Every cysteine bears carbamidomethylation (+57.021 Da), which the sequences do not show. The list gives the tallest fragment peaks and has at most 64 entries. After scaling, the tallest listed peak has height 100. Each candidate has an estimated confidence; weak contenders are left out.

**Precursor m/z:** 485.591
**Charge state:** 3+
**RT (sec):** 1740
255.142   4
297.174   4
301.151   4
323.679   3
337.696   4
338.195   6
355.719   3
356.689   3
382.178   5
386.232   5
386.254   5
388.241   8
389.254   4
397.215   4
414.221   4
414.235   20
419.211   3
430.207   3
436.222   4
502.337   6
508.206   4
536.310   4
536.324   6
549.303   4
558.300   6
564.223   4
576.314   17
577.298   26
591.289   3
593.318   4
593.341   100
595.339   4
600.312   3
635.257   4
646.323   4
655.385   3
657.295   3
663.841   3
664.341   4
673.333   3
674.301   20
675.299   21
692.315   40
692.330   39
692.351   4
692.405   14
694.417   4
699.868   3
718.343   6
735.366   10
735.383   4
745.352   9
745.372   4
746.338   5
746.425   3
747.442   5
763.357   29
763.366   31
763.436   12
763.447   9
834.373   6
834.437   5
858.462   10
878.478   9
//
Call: KGDIYDAVGFNKK
Est. probability: 0.99
Molecular formula: C66H103N17O20
Calculated mass: 1453.7565 Da
Explained intensity: 58%
From protein: Outer membrane protein assembly factor BamA (bamA, A0A3M7TE86)
Protein positions: 321-333
Taxon: Chryseobacterium nematophagum
Order not fixed by the main ion series: G2-D3, N11-K13
Annotation:
ion	m/z
y(5)+	593.341
b(6)+	692.330
b(7)+	763.366
b(5)+	577.298
b(6)-NH3+	675.299
b(4)+	414.235
y(5)-NH3+	576.314
y(6)+	692.405
a(7)+	735.366
b(7)-H2O+	745.352
y(7)+	763.447
y(8)+	878.478
y(4)+	536.324
y(6)-NH3++	338.195
b(7)++	382.178
b(7)-NH3+	746.338
y(12)++ M+1	664.341
y(3)+	389.254
b(12)-NH3++	646.323
y(5)++	297.174
b(3)+	301.151
a(5)+	549.303
b(4)-NH3+	397.215
y(7)-NH3+	746.425
y(12)++	663.841

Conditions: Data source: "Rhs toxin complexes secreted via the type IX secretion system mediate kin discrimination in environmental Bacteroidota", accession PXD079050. The sample material stems from Chryseobacterium nematophagum. Conditions of this sample: material: culture supernatant (secreted proteins); genotype: wild type; time: overnight culture; extract: TCA precipitation. Peptides were generated by digestion with trypsin. The data come from timsTOF HT.